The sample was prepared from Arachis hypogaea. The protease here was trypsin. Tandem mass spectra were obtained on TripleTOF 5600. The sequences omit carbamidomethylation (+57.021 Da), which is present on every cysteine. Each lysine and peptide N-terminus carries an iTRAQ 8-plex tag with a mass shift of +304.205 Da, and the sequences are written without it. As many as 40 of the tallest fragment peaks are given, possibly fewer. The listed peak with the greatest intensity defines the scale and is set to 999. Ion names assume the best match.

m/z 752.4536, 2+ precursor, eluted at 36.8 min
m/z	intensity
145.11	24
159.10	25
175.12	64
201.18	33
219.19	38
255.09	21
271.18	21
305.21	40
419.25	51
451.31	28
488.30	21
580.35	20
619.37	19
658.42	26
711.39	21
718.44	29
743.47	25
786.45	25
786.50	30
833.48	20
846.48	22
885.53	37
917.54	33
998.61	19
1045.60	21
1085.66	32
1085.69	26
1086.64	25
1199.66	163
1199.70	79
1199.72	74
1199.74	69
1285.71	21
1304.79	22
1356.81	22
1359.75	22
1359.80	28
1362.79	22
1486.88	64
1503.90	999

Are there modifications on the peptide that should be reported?
No modification to report.

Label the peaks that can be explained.
175.12 is y1 +R, 658.42 is y6, 786.50 is y7 +Q, 1085.66 is y10 +SLV, 419.25 is b1 +N, 619.37 is b3 +SL, 718.44 is b4 +V, 846.48 is b5 +Q, 917.54 is b6 +A, 271.18 is y2-NH3, 998.61 is b7-H2O, 1199.70 is b9-NH3, 743.47 is prec-H2O^2, 305.21 is cleaved tag

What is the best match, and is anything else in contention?
#1 NSLVQAVSLLR (99%)

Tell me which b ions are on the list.
b1, b3, b4, b5 and b6.

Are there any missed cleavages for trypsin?
No missed sites.

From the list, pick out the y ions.
y1, y6, y7 and y10.